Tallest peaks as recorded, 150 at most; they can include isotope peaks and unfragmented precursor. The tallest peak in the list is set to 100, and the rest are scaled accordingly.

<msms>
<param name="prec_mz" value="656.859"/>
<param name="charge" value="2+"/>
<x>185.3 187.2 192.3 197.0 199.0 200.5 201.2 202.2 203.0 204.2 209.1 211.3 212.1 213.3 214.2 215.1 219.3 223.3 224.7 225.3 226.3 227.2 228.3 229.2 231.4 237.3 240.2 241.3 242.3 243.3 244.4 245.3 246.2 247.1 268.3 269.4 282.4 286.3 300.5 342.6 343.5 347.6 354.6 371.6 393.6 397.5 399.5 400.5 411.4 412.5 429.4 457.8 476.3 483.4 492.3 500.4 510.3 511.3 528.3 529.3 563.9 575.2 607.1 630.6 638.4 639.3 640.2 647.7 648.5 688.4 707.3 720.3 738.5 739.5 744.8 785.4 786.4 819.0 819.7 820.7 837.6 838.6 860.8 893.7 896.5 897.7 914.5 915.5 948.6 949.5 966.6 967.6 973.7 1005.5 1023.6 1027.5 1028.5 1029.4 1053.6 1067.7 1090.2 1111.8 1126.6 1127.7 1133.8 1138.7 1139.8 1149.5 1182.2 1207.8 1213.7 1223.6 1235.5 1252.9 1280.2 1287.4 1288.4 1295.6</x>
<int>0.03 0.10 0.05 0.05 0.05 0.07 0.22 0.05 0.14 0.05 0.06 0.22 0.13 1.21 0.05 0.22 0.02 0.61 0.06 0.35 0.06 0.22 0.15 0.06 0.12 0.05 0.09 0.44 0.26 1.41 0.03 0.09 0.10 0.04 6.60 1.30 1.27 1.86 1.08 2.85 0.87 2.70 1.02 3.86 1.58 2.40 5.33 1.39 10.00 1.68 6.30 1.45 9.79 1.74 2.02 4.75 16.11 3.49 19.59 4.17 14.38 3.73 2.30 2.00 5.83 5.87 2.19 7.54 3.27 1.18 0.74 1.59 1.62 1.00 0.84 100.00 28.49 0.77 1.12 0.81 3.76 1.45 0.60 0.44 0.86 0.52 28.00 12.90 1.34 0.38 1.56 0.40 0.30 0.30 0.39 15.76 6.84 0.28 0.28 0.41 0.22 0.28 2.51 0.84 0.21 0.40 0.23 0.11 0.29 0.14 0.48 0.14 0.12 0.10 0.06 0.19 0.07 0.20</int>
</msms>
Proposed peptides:
  VSVLEPLVEGDR	99%
Formula: C57H97N15O20 | Monoisotopic mass: 1311.7034 Da | Explained intensity: 73% | Bonds covered: 6 of 11 | Source protein: cAMP protein kinase regulatory chain (slr0593, P74736) | Protein positions: 271-282 | Taxon: Synechocystis sp. | Order not fixed by the main ion series: V1-S2, P6-L7, E9-R12
Identified fragments: 476.3 -> y4 | 575.2 -> y5 | 785.4 -> y7 | 914.5 -> y8 | 1027.5 -> y9 | 1126.6 -> y10 | 563.9 -> y10(2+) | 399.5 -> b4 | 528.3 -> b5 | 837.6 -> b8 | 268.3 -> b3-18 | 510.3 -> b5-18 | 500.4 -> a5 | 400.5 -> b4 isotope | 529.3 -> b5 isotope | 786.4 -> y7 isotope | 838.6 -> b8 isotope | 915.5 -> y8 isotope | 1028.5 -> y9 isotope | 1127.7 -> y10 isotope

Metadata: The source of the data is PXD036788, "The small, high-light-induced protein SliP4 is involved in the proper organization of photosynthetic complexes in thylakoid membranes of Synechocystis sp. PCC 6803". The sample analysed here came from Synechocystis sp. PCC 6803. Proteins were digested with trypsin. Acquisition instrument: LTQ Orbitrap Velos. Fragments were measured at unit resolution, so match them within 0.5 m/z.